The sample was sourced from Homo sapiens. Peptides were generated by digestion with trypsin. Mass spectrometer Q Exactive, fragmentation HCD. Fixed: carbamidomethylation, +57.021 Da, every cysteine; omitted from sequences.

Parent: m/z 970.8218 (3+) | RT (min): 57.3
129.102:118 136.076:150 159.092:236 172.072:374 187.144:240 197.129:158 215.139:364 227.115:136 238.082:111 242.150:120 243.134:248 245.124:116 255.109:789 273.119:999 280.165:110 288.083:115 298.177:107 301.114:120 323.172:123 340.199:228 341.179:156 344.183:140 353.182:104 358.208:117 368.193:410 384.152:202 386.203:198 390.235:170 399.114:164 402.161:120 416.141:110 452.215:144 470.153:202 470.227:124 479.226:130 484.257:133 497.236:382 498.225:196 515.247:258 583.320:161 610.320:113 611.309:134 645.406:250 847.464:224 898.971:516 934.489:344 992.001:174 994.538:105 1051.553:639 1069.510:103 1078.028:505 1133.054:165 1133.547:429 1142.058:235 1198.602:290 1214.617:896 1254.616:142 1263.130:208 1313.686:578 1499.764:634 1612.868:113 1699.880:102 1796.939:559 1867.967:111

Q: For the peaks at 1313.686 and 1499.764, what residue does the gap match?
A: They sit 186.078 apart, and that matches tryptophan (W) (residue mass 186.079).

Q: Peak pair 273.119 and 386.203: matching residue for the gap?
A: For a gap of 113.084, the match is leucine or isoleucine (L/I), with residue mass 113.084.

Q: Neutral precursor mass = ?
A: M = (m/z − 1.00728) × 3 = 2909.444 Da.

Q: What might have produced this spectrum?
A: {"GNTIEIQGDDAPSLWVYGFSDRVGSVK": "secure"}

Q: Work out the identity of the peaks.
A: 129.102 y1-H2O; 136.076 imm Y; 159.092 imm W; 172.072 b2; 187.144 int. TI-CO; 197.129 int. TI-H2O; 215.139 int. TI; 242.150 int. IQ; 243.134 int. IE; 245.124 a3; 255.109 b3-H2O; 273.119 b3; 280.165 int. PSL-H2O; 288.083 int. GDD; 298.177 int. PSL; 301.114 int. QGD; 344.183 int. TIE; 358.208 a4; 368.193 b4-H2O; 386.203 b4; 390.235 y4; 416.141 int. QGDD; 484.257 int. PSLW; 497.236 b5-H2O; 498.225 b5-NH3; 515.247 b5; 583.320 int. PSLWV; 610.320 b6-H2O; 611.309 b6-NH3; 645.406 y6; 847.464 y8; 898.971 y16^2+; 934.489 y17^2+; 992.001 y18^2+; 994.538 y9; 1051.553 y10; 1069.510 y20-NH3^2+; 1078.028 y20^2+; 1133.054 y21-H2O^2+; 1133.547 y21-NH3^2+; 1142.058 y21^2+; 1198.602 y22^2+; 1214.617 y11; 1254.616 y23-NH3^2+; 1263.130 y23^2+; 1313.686 y12; 1499.764 y13; 1699.880 y15; 1796.939 y16; 1867.967 y17

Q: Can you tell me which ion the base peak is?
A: The ion b3 accounts for m/z 273.119: the first 3 residues (GNT), charge 1+.

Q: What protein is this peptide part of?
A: Beta-crystallin B1 (CRYBB1, P53674), residues 161 to 187.